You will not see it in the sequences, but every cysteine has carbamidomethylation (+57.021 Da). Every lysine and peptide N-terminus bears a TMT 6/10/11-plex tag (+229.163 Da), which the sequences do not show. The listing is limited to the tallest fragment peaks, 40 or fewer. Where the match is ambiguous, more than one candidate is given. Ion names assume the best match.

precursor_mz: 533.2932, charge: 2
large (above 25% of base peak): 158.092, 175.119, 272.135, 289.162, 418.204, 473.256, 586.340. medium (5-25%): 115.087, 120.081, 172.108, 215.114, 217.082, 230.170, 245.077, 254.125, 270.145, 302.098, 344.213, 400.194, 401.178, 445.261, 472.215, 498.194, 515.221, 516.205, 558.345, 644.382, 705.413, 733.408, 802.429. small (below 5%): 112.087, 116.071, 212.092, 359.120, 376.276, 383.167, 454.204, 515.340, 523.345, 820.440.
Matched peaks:
  344.213 b1 +N
  473.256 b2 +E
  586.340 b3 +L
  733.408 b4 +F
  820.440 b5 +S
  802.429 b5-H2O
  445.261 a2
  558.345 a3
  705.413 a4
  120.081 imm. F
  230.170 whole tag
Proposed sequence: NELFSNL, probable, 95%
Modifications: only the fixed ones; Matched intensity: 34%; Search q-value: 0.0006; Order not shown by the fragments: N6-L7

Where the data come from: Taxon: Sus scrofa domesticus. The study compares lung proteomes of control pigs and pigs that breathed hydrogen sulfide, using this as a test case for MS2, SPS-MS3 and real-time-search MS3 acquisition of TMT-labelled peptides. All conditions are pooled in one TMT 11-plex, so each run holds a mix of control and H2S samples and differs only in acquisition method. Sample details: material: lung tissue; tmt mix: control and hydrogen sulfide inhalation lung samples; fraction: fraction 4. The proteins were cleaved with trypsin. The fragmentation method was HCD, and the measurements were made on Orbitrap Fusion Lumos.